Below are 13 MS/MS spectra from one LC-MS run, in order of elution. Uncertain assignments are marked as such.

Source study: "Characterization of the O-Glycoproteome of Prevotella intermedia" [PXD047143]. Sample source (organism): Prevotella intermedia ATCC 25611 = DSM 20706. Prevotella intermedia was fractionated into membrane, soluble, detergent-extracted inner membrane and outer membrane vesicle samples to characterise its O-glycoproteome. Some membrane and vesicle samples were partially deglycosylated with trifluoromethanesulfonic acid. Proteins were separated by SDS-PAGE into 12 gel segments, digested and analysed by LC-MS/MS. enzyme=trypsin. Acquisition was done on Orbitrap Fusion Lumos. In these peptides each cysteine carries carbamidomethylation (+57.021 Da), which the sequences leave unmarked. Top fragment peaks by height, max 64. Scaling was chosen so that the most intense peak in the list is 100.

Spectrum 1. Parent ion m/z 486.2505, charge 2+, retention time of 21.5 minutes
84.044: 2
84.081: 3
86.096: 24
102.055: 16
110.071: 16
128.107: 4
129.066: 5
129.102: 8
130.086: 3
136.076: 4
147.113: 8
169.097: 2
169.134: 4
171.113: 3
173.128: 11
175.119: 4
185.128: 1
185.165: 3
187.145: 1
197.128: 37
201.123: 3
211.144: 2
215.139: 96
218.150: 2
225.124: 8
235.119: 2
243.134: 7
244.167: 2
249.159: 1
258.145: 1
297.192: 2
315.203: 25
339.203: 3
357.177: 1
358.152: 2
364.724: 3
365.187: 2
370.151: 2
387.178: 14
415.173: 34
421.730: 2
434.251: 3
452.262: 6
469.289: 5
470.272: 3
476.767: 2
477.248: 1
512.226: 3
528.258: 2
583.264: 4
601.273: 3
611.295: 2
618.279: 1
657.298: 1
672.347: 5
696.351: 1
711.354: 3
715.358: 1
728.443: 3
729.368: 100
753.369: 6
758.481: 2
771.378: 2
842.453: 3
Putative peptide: [Acetyl]-SIGGYHPAK
Estimated confidence: high, 85%
Runners-up: another sequence or form - very low, 15%
Chemical formula: C44H66N12O13
Interpreted peaks: {"y1+": 147.113, "y2+": 218.150, "y3+": 315.203, "y4+": 452.262, "y6+": 672.347, "y7+": 729.368, "y7++": 365.187, "y8+": 842.453, "y8++": 421.730, "b2+": 243.134, "b4+": 357.177, "b6+": 657.298, "y1-H2O+": 129.102, "y1-NH3+": 130.086, "y2-NH3+": 201.123, "y3-H2O+": 297.192, "y4-H2O+": 434.251, "b2-H2O+": 225.124, "a1+": 102.055, "a2+": 215.139, "parent-H2O++": 477.248, "int(PA)": 169.097, "int(IG)": 171.113, "int(HP)": 235.119, "int(GYH)": 358.152, "int(GGYH)": 415.173, "imm(K-NH3)": 84.081, "imm(L/I)": 86.096, "imm(H)": 110.071, "imm(Y)": 136.076}

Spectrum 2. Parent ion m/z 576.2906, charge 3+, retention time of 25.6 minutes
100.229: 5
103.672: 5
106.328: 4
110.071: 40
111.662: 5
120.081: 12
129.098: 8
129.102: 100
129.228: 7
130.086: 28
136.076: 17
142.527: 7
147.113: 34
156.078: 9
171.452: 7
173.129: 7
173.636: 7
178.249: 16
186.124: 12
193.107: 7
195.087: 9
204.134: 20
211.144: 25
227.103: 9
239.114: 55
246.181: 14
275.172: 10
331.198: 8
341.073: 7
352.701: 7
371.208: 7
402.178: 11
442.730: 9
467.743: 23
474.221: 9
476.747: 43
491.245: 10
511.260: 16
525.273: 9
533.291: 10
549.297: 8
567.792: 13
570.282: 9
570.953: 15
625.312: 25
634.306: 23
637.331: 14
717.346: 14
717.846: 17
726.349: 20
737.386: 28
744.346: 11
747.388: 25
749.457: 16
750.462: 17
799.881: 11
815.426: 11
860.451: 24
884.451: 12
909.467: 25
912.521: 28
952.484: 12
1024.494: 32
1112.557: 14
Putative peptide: KFW[Oxidation]HEVHIEETAGK
Estimated confidence: moderate, 75%
Runners-up: another sequence or form - very low, 25%
Interpreted peaks: {"y1+": 147.113, "y2+": 204.134, "y3+": 275.172, "y6+": 634.306, "y7+": 747.388, "y8+": 884.451, "y8++": 442.730, "y10+": 1112.557, "y11++": 625.312, "y12++": 726.349, "y13++": 799.881, "b5+": 744.346, "y1-H2O+": 129.102, "y1-NH3+": 130.086, "y2-H2O+": 186.124, "y12-H2O++": 717.346, "b11-H2O++": 717.846, "parent-H2O+++": 570.282, "imm(H)": 110.071, "imm(F)": 120.081}

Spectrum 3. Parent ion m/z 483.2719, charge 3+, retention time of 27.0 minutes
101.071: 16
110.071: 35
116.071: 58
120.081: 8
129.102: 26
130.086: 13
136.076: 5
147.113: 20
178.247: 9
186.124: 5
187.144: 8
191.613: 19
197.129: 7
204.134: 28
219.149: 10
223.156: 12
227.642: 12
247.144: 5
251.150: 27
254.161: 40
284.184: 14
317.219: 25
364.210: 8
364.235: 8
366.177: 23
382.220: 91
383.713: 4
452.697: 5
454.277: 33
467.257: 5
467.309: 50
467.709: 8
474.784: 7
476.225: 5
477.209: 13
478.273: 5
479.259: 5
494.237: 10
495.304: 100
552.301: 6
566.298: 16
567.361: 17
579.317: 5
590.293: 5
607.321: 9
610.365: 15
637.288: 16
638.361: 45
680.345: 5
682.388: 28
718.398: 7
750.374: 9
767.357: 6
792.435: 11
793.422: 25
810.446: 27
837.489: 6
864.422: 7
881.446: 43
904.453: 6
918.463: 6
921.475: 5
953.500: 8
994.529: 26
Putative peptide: RPQIE[Methyl]QDLHIGK
Estimated confidence: high, 90%
Chemical formula: C63H106N20O19
Interpreted peaks: {"y1+": 147.113, "y2+": 204.134, "y3+": 317.219, "y4+": 454.277, "y4++": 227.642, "y5+": 567.361, "y5++": 284.184, "y6+": 682.388, "y7+": 810.446, "y8+": 953.500, "b2+": 254.161, "b3+": 382.220, "b3++": 191.613, "b4+": 495.304, "b5+": 638.361, "b6++": 383.713, "b7+": 881.446, "b8+": 994.529, "b9++": 566.298, "y1-H2O+": 129.102, "y1-NH3+": 130.086, "y2-H2O+": 186.124, "y7-H2O+": 792.435, "y7-NH3+": 793.422, "b3-H2O+": 364.210, "b4-NH3+": 478.273, "b7-NH3+": 864.422, "a4+": 467.309, "a5+": 610.365, "int(LH-CO)": 223.156, "int(LH)": 251.150, "int(LHI)": 364.235, "int(DLH)": 366.177, "int(DLHI)": 479.259, "int(QDLH)": 494.237, "imm(Q)": 101.071, "imm(H)": 110.071}

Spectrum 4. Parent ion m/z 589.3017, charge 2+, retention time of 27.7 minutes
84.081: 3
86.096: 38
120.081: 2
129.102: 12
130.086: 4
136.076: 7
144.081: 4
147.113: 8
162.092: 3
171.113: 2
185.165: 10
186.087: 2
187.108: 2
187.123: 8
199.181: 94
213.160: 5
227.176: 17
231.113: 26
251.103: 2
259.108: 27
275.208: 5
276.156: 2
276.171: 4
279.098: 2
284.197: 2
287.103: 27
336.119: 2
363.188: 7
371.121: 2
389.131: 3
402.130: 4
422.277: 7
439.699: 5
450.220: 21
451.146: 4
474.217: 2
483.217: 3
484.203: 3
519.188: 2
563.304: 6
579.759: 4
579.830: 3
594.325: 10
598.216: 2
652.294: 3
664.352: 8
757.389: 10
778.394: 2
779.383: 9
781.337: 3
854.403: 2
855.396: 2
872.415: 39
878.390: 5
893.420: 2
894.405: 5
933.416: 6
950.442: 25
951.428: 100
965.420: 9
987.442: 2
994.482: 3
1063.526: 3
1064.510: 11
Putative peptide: LIGDN[Deamidated]TISSEK
Estimated confidence: very high, 98%
Chemical formula: C49H84N12O21
Interpreted peaks: {"y1+": 147.113, "y2+": 276.156, "y3+": 363.188, "y4+": 450.220, "y5+": 563.304, "y6+": 664.352, "y7+": 779.383, "y8+": 894.405, "y9+": 951.428, "y10+": 1064.510, "b2+": 227.176, "b3+": 284.197, "y1-H2O+": 129.102, "y1-NH3+": 130.086, "y9-H2O+": 933.416, "a2+": 199.181, "int(IG)": 171.113, "int(GDN[Deamidated]T)": 389.131, "imm(K-NH3)": 84.081, "imm(L/I)": 86.096}

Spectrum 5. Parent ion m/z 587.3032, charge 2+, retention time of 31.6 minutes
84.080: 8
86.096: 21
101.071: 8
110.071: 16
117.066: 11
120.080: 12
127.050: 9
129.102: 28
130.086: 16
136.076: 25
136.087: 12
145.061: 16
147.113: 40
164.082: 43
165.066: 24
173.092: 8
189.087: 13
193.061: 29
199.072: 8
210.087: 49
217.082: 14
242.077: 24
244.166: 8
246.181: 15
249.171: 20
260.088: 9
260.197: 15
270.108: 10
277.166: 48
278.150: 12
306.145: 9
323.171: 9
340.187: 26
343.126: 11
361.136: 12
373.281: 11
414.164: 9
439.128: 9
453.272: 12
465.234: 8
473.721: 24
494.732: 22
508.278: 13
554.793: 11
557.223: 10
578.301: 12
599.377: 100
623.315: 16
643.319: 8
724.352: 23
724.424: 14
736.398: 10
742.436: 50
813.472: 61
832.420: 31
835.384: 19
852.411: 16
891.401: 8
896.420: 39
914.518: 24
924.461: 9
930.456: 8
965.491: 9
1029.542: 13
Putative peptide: GSDTAE[Methyl]PELIK
Estimated confidence: high, 90%
Chemical formula: C50H84N12O20
Interpreted peaks: {"y1+": 147.113, "y2+": 260.197, "y3+": 373.281, "y5+": 599.377, "y6+": 742.436, "y7+": 813.472, "y8+": 914.518, "y9+": 1029.542, "b2+": 145.061, "b3+": 260.088, "b4+": 361.136, "y1-H2O+": 129.102, "y1-NH3+": 130.086, "y6-H2O+": 724.424, "b2-H2O+": 127.050, "b3-H2O+": 242.077, "b4-H2O+": 343.126, "b5-H2O+": 414.164, "b6-H2O+": 557.223, "a2+": 117.066, "parent-H2O++": 578.301, "int(PEL)": 340.187, "int(PELI)": 453.272, "imm(K-NH3)": 84.080, "imm(L/I)": 86.096}

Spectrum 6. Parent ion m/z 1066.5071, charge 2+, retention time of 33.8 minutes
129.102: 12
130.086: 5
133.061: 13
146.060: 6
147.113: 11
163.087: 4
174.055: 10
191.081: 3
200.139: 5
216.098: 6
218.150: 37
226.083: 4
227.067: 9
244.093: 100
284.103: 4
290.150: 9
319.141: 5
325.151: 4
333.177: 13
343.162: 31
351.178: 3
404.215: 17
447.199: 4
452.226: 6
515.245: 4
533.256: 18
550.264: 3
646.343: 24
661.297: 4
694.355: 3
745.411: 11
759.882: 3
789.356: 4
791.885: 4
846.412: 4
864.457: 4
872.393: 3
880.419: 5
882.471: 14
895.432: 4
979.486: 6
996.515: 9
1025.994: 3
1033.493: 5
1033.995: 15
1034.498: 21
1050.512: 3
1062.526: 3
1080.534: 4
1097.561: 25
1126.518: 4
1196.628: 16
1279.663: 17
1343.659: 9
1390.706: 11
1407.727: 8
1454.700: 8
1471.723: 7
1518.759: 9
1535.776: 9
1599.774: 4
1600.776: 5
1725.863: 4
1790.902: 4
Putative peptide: DQVW[Trp->Kynurenin]QQM[Oxidation]VTNHVLEADAK
Estimated confidence: high, 90%
Chemical formula: C90H142N26O32S
Interpreted peaks: {"y1+": 147.113, "y2+": 218.150, "y3+": 333.177, "y4+": 404.215, "y5+": 533.256, "y6+": 646.343, "y7+": 745.411, "y8+": 882.471, "y9+": 996.515, "y10+": 1097.561, "y11+": 1196.628, "y12+": 1343.659, "y13+": 1471.723, "y15++": 895.432, "b2+": 244.093, "b3+": 343.162, "b5+": 661.297, "b6+": 789.356, "b13+": 1599.774, "y1-H2O+": 129.102, "y1-NH3+": 130.086, "y2-H2O+": 200.139, "y5-H2O+": 515.245, "y8-H2O+": 864.457, "y9-NH3+": 979.486, "y10-NH3+": 1080.534, "y12-CH4SO+": 1279.663, "y13-CH4SO+": 1407.727, "y13-NH3+": 1454.700, "y14-CH4SO+": 1535.776, "y15-CH4SO+": 1725.863, "b2-H2O+": 226.083, "b2-NH3+": 227.067, "b3-H2O+": 325.151, "b7-CH4SO+": 872.393, "a2+": 216.098, "int(VW[Trp->Kynurenin])": 290.150, "int(W[Trp->Kynurenin]Q)": 319.141, "int(NHV)": 351.178, "int(W[Trp->Kynurenin]QQ)": 447.199, "int(VTNH)": 452.226, "b13+ M+1": 1600.776}

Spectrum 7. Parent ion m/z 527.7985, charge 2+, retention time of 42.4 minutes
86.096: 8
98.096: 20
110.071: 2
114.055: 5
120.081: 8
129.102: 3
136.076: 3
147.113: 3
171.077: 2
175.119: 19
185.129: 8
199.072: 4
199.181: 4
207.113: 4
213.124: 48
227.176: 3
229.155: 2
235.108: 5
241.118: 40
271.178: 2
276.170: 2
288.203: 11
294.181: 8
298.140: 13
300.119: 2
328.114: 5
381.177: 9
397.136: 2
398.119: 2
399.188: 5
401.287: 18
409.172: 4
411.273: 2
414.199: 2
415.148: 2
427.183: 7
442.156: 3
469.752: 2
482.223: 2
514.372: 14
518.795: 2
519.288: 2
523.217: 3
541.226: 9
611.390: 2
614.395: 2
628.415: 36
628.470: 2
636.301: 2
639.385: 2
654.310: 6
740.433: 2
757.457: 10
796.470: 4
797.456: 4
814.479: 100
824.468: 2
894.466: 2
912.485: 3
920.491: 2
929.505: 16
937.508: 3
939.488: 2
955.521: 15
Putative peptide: [Delta:H(2)C(2)]-VDGENLLIR
Estimated confidence: moderate, 70%
Runners-up: another sequence or form - very low, 30%
Interpreted peaks: {"y1+": 175.119, "y2+": 288.203, "y3+": 401.287, "y4+": 514.372, "y5+": 628.415, "y6+": 757.457, "y7+": 814.479, "y8+": 929.505, "b2+": 241.118, "b3+": 298.140, "b4+": 427.183, "b5+": 541.226, "b6+": 654.310, "y2-NH3+": 271.178, "y5-NH3+": 611.390, "y6-NH3+": 740.433, "y7-H2O+": 796.470, "y7-NH3+": 797.456, "y8-NH3+": 912.485, "b4-H2O+": 409.172, "b5-H2O+": 523.217, "b6-H2O+": 636.301, "a1+": 98.096, "a2+": 213.124, "a4+": 399.188, "parent-H2O++": 518.795, "parent-NH3++": 519.288, "int(LL-CO)": 199.181, "int(LL)": 227.176, "int(GENL)": 414.199, "imm(L/I)": 86.096}

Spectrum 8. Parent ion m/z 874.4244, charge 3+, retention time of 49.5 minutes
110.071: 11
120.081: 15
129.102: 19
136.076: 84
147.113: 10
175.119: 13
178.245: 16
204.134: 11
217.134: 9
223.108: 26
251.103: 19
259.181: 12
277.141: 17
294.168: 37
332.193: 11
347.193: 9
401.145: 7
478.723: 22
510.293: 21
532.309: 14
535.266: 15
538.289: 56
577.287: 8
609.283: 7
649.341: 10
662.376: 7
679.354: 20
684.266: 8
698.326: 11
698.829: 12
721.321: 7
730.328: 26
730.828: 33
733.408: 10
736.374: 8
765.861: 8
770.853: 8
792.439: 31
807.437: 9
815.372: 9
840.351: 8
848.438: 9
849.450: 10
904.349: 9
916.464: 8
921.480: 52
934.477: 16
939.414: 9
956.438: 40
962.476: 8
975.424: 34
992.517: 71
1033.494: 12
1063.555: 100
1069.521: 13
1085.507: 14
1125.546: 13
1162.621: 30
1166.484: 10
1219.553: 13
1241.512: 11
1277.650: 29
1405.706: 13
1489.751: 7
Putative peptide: HRPFW[Oxidation]TDLM[Oxidation]QDVAAELNNYIR
Estimated confidence: moderate, 70%
Runners-up: another sequence or form - very low, 30%
Interpreted peaks: {"y1+": 175.119, "y5+": 679.354, "y6+": 792.439, "y7+": 921.480, "y8+": 992.517, "y9+": 1063.555, "y10+": 1162.621, "y11+": 1277.650, "y12+": 1405.706, "b2+": 294.168, "b4+": 538.289, "b7+": 956.438, "b7++": 478.723, "b8+": 1069.521, "b8++": 535.266, "b11++": 730.328, "b13++": 815.372, "y17-H2O++": 1033.494, "b2-NH3+": 277.141, "b7-NH3+": 939.414, "b11-H2O++": 721.321, "b12-H2O++": 770.853, "a4+": 510.293, "imm(H)": 110.071, "imm(F)": 120.081, "imm(Y)": 136.076, "b11++ M+1": 730.828}

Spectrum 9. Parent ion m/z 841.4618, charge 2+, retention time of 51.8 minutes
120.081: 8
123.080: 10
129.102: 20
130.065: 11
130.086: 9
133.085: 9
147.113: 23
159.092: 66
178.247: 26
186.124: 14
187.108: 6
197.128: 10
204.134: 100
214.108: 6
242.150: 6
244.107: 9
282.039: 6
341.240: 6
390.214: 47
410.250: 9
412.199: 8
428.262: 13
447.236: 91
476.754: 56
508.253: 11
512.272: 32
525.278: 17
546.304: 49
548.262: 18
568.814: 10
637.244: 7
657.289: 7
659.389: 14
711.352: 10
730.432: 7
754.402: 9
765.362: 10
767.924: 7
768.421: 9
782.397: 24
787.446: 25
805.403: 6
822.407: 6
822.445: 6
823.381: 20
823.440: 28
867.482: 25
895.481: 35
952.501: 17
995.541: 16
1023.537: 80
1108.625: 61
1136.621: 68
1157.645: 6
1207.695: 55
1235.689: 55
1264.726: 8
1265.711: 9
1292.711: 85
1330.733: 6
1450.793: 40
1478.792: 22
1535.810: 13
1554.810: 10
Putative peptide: [Delta:H(2)C(2)]-INRDWAIGAIVGWGK
Estimated confidence: moderate, 75%
Runners-up: another sequence or form - very low, 25%
Interpreted peaks: {"y1+": 147.113, "y2+": 204.134, "y3+": 390.214, "y4+": 447.236, "y5+": 546.304, "y6+": 659.389, "y7+": 730.432, "y8+": 787.446, "y11+": 1157.645, "b3+": 410.250, "b4+": 525.278, "b5+": 711.352, "b6+": 782.397, "b7+": 895.481, "b8+": 952.501, "b8++": 476.754, "b9+": 1023.537, "b9++": 512.272, "b10+": 1136.621, "b10++": 568.814, "b11+": 1235.689, "b12+": 1292.711, "b13+": 1478.792, "b14+": 1535.810, "y1-H2O+": 129.102, "y1-NH3+": 130.086, "y2-H2O+": 186.124, "y2-NH3+": 187.108, "b4-NH3+": 508.253, "b6-NH3+": 765.362, "a6+": 754.402, "a7+": 867.482, "a9+": 995.541, "a10+": 1108.625, "a11+": 1207.695, "a13+": 1450.793, "int(AIG)": 242.150, "int(GW)": 244.107, "imm(W)": 159.092}

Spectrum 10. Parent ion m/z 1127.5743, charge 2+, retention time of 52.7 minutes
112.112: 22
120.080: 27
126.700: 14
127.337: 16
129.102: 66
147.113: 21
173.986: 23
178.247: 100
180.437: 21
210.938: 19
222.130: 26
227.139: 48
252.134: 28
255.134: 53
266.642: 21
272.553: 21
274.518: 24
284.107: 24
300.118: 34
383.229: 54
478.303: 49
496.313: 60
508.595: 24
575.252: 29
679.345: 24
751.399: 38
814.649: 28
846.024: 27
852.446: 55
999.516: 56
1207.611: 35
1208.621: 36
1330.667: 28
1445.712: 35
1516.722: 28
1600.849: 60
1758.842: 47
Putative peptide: [Delta:H(2)C(2)]-IDKLNQADSMIFTTENFLK
Estimated confidence: high, 90%
Interpreted peaks: {"y1+": 147.113, "y6+": 751.399, "y7+": 852.446, "y8+": 999.516, "y11+": 1330.667, "y13+": 1516.722, "y15+": 1758.842, "b2+": 255.134, "b3+": 383.229, "b4+": 496.313, "y1-H2O+": 129.102, "b4-H2O+": 478.303, "a1+": 112.112, "a2+": 227.139, "imm(F)": 120.080}

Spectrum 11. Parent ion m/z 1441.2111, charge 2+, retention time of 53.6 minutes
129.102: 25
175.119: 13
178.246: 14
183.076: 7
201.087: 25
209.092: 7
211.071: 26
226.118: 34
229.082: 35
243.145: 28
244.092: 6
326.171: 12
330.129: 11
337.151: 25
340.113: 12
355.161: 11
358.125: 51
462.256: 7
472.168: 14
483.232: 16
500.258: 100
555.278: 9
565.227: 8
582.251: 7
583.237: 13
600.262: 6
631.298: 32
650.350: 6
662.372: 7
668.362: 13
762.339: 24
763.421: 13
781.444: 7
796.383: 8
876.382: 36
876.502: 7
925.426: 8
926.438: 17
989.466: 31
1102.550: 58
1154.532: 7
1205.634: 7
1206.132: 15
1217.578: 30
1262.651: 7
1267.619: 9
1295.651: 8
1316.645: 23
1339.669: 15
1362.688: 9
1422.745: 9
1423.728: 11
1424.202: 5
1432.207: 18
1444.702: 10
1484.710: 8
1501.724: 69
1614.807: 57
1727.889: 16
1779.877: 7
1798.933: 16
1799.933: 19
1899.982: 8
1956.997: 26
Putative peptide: [Acetyl]-DAENKPVEGTAILGQVDILNMMPNNR
Estimated confidence: high, 90%
Chemical formula: C121H201N35O42S2
Interpreted peaks: {"y1+": 175.119, "y4+": 500.258, "y5+": 631.298, "y6+": 762.339, "y7+": 876.382, "y8+": 989.466, "y9+": 1102.550, "y10+": 1217.578, "y11+": 1316.645, "y12+": 1444.702, "y13+": 1501.724, "y14+": 1614.807, "y15+": 1727.889, "y16+": 1798.933, "y17+": 1899.982, "y18+": 1956.997, "y22++": 1205.634, "y23++": 1262.651, "y25++": 1362.688, "b2+": 229.082, "b3+": 358.125, "b4+": 472.168, "b5+": 600.262, "b7+": 796.383, "b8+": 925.426, "b11+": 1154.532, "b12+": 1267.619, "b17+": 1779.877, "y4-NH3+": 483.232, "y13-NH3+": 1484.710, "b2-H2O+": 211.071, "b3-H2O+": 340.113, "b5-H2O+": 582.251, "b5-NH3+": 583.237, "a2+": 201.087, "a3+": 330.129, "parent-H2O++": 1432.207, "int(NK)": 243.145, "int(EN)": 244.092, "int(PVE)": 326.171, "int(PVEGTA)": 555.278, "y22++ M+1": 1206.132, "y16+ M+1": 1799.933}

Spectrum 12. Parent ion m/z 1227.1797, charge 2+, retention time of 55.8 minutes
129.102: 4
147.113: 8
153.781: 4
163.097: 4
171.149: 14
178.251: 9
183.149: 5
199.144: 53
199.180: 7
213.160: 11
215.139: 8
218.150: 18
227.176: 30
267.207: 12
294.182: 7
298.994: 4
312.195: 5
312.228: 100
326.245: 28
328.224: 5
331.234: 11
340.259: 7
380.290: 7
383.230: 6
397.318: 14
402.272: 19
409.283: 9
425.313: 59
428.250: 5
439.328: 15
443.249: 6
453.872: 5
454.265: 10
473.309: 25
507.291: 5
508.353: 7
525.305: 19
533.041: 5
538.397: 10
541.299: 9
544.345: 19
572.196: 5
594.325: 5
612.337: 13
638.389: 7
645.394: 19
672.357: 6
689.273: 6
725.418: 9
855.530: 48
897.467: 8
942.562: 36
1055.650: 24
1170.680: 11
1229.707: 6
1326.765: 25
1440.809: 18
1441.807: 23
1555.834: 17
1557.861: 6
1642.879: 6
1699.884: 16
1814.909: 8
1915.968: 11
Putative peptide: VVILLTDGSN[Deamidated]NVGDISPLTAAAIAK
Estimated confidence: moderate, 70%
Runners-up: VVILLTDGSNN[Deamidated]VGDISPLTAAAIAK - very low, 30%
Too few site-determining ions to place the modification firmly.
Interpreted peaks, taking the likeliest candidate: {"y1+": 147.113, "y2+": 218.150, "y3+": 331.234, "y4+": 402.272, "y5+": 473.309, "y6+": 544.345, "y7+": 645.394, "y9+": 855.530, "y10+": 942.562, "y11+": 1055.650, "y12+": 1170.680, "y14+": 1326.765, "y15+": 1440.809, "y16+": 1555.834, "y17+": 1642.879, "y18+": 1699.884, "y19+": 1814.909, "y20+": 1915.968, "b2+": 199.144, "b3+": 312.228, "b4+": 425.313, "b5+": 538.397, "y1-H2O+": 129.102, "a2+": 171.149, "a4+": 397.318, "int(IL-CO)": 199.180, "int(VI)": 213.160, "int(LT)": 215.139, "int(IL)": 227.176, "int(VIL)": 326.245, "int(LLT)": 328.224, "int(ILL)": 340.259, "int(PLTA)": 383.230, "int(VILL)": 439.328, "int(LLTD)": 443.249, "int(PLTAA)": 454.265, "int(PLTAAA)": 525.305, "y15+ M+1": 1441.807}

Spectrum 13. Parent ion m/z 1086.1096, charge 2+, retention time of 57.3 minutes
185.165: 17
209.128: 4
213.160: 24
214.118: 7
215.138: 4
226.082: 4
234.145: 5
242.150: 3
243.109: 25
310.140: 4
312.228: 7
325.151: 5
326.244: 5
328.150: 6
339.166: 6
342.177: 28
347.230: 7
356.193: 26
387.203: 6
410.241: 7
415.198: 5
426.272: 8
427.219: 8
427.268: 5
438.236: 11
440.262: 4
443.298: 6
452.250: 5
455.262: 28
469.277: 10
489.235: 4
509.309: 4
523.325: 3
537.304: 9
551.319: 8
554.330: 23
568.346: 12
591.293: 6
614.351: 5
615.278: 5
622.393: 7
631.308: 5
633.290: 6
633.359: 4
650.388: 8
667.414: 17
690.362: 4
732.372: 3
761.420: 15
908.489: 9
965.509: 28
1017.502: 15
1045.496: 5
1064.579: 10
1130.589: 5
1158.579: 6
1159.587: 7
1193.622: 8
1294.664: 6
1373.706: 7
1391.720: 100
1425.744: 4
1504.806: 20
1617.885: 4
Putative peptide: VIVNQIIPTEVGFFN[Ammonia-loss]GIISK
Estimated confidence: moderate, 70%
Runners-up: another sequence or form - very low, 30%
Interpreted peaks: {"y2+": 234.145, "y3+": 347.230, "y6+": 614.351, "y7+": 761.420, "y8+": 908.489, "y9+": 965.509, "y10+": 1064.579, "y11+": 1193.622, "y12+": 1294.664, "y13+": 1391.720, "y14+": 1504.806, "y15+": 1617.885, "b2+": 213.160, "b3+": 312.228, "b4+": 426.272, "b5+": 554.330, "b6+": 667.414, "y13-H2O+": 1373.706, "b5-NH3+": 537.304, "b6-NH3+": 650.388, "a2+": 185.165, "int(VN)": 214.118, "int(QI)": 242.150, "int(NQ)": 243.109, "int(PTE-H2O)": 310.140, "int(PTE)": 328.150, "int(VNQ)": 342.177, "int(NQI)": 356.193, "int(FN[Ammonia-loss]GI)": 415.198, "int(PTEV)": 427.219, "int(IVNQ)": 455.262, "int(NQII)": 469.277, "int(PTEVGF)": 631.308}